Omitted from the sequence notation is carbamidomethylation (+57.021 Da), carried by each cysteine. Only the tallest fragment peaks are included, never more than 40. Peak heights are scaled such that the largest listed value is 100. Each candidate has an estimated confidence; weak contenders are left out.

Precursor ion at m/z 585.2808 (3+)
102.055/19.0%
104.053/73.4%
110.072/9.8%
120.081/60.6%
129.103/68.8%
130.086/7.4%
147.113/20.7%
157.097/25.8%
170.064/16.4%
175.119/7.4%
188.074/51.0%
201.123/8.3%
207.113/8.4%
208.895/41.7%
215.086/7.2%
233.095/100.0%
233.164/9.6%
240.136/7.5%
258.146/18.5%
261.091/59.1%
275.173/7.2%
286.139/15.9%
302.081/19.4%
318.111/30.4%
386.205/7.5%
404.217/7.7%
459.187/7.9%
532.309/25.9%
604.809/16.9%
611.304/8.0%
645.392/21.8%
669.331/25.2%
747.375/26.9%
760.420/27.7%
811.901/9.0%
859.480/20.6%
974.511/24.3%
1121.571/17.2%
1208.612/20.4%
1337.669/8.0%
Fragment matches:
y1 +K 147.11
y2 +Q 275.17
y3 +E 404.22
y4 +K 532.31
y5 +I 645.39
y6 +D 760.42
y7 +V 859.48
y8 +D 974.51
y9 +F 1121.57
y10 +S 1208.61
y10 2+ 604.81
y11 +E 1337.67
y11 2+ 669.33
y13 2+ +GV 747.38
y14 2+ +E 811.90
b2 +ME 261.09
b3 +G 318.11
y1-H2O 129.10
y1-NH3 130.09
y2-NH3 258.15
y3-H2O 386.21
a2 233.10
int. GV 157.10
int. EGV 286.14
immonium E 102.06
immonium M 104.05
immonium F 120.08
Proposed peptide: MEGVESFDVDIKEQK
Probability: 99%
Molecular formula: C75H120N18O28S
Calculated mass: 1752.8240 Da
Precursor error: -2.0 ppm
Bonds covered: 14 of 14
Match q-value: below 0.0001
Stretches of unproven order: none

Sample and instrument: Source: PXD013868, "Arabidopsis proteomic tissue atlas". Species sampled: Arabidopsis thaliana. Sample details: strain: Columbia-0; genotype: wild type. Enzymatic digestion was performed using trypsin. Acquisition details: instrument Q Exactive HF, fragmentation HCD.